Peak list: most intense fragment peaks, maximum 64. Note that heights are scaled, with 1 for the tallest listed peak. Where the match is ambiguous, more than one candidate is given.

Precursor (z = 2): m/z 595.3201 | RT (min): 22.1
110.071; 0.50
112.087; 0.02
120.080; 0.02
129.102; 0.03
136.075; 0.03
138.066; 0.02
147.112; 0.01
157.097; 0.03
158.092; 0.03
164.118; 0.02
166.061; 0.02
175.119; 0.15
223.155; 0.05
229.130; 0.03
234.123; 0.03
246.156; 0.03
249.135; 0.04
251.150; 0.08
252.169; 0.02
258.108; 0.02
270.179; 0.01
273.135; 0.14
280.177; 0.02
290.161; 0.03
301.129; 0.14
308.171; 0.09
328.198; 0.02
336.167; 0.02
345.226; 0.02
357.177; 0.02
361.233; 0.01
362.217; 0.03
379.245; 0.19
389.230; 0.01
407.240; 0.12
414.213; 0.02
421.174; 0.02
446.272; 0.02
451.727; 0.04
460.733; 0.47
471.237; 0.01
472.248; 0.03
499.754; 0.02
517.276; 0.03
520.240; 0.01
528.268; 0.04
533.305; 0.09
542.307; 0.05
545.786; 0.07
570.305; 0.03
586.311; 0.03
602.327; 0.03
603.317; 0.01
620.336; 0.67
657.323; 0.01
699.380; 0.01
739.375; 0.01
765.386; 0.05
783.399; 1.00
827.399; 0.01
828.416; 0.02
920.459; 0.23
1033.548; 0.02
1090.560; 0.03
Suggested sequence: VGLHYSSTVAR
Conf.: 99%
PTMs: none
Precursor mass error: +0.4 ppm
Explained intensity: 90%
Peak labels:
  110.071 imm(H)
  112.087 imm(R-NH3)
  129.102 a2
  136.075 imm(Y)
  157.097 b2
  158.092 y1-NH3
  175.119 y1
  223.155 internal-LH-CO
  229.130 y2-NH3
  246.156 y2
  251.150 internal-LH
  252.169 b3-H2O
  270.179 b3
  273.135 internal-HY-CO
  301.129 internal-HY
  308.171 internal-GLH
  328.198 y3-NH3
  345.226 y3
  379.245 a4
  389.230 b4-H2O
  407.240 b4
  414.213 internal-LHY
  446.272 y4
  451.727 y8-H2O++
  460.733 y8++
  471.237 internal-GLHY
  517.276 y9++
  533.305 y5
  542.307 a5
  545.786 y10++
  570.305 b5
  586.311 prec-H2O++
  602.327 y6-H2O
  620.336 y6
  765.386 y7-H2O
  783.399 y7
  827.399 b8-H2O
  920.459 y8
  1033.548 y9
  1090.560 y10

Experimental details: Note that fragmentation was by HCD. Material: synthetic peptides.